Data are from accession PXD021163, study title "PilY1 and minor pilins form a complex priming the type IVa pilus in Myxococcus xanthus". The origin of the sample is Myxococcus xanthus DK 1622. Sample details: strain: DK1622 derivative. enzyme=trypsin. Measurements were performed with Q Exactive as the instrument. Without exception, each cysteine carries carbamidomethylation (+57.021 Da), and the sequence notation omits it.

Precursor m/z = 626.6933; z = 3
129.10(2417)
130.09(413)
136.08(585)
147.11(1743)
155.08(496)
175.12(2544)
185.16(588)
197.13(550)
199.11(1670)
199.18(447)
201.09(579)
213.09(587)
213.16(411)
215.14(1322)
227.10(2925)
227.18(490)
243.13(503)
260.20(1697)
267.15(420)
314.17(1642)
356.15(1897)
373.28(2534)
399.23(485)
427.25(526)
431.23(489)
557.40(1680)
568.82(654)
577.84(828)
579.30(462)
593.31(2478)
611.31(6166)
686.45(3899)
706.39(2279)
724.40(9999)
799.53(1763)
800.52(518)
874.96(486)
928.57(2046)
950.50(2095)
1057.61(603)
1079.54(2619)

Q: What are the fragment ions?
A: b(6) (724.40); b(5) (611.31); y(6) (686.45); int PE (227.10); b(9) (1079.54); y(3) (373.28); b(5)-H2O (593.31); y(1)-H2O (129.10); b(6)-H2O (706.39); b(8) (950.50); y(8) (928.57); int PEE (356.15); y(7) (799.53); y(1) (147.11); y(2) (260.20); y(5) (557.40); int PE-CO (199.11); int LEA (314.17); a(2) (215.14); y(10)++ (577.84); y(10)-H2O++ (568.82); y(9) (1057.61); int PD (213.09); int EA (201.09); int LEAI (427.25); b(2) (243.13); int IL (227.18); b(3) (399.23); int IL-CO (199.18); y(1)-NH3 (130.09)

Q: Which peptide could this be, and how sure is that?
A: ELRPDLPEELEAILLK
Posterior probability: 99%

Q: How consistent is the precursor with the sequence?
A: The m/z should be 626.6909 in theory, so the error is +3.8 ppm.

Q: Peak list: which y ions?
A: y1, y2, y3, y5, y6, y7, y8, y9 and y10.

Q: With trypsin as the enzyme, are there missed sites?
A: No missed cleavages.